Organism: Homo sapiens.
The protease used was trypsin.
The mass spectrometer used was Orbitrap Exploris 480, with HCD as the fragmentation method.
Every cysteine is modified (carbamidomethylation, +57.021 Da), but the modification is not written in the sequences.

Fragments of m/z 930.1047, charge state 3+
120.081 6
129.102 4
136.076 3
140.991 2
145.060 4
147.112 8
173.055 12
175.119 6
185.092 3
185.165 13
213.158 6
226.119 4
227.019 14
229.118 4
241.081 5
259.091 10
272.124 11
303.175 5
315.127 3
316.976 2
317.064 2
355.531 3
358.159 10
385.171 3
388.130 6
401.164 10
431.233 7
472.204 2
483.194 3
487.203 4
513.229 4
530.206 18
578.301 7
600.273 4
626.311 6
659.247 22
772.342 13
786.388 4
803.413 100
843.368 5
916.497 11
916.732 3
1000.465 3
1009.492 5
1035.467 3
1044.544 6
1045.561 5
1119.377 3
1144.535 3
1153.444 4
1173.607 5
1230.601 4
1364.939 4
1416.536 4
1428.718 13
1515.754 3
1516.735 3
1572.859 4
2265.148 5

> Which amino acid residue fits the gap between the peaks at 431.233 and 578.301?
Gap: 147.068 | Match: phenylalanine (F) | Residue mass: 147.068

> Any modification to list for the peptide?
Yes, it is modified: carbamylation on the N-terminus.

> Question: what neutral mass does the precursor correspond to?
Subtract 1.00728 from the m/z and multiply the result by 3: 2787.292 Da.

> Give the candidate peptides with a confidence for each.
{"(carb)-EVEEELATSGGQSPTGEQIPQFQQR": "strong"}

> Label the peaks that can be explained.
y1 175.119, y2 303.175, y3 431.233, y4 578.301, y6 803.413, y7 916.497, y8 1044.544, y9 1173.607, y10 1230.601, y12 1428.718, y13 1515.754, b1 173.055, b2 272.124, b3 401.164, b4 530.206, b5 659.247, b6 772.342, b7 843.368, y6-NH3 786.388, y19-NH3^2+ 1000.465, a1 145.060, SP internal 185.092, PQ internal 226.119, VE internal 229.118, EE-H2O internal 241.081, EE internal 259.091, GEQ internal 315.127, VEE internal 358.159, PTGE internal 385.171, EEE internal 388.130, VEEE internal 487.203, PTGEQ internal 513.229, PTGEQI internal 626.311, imm F 120.081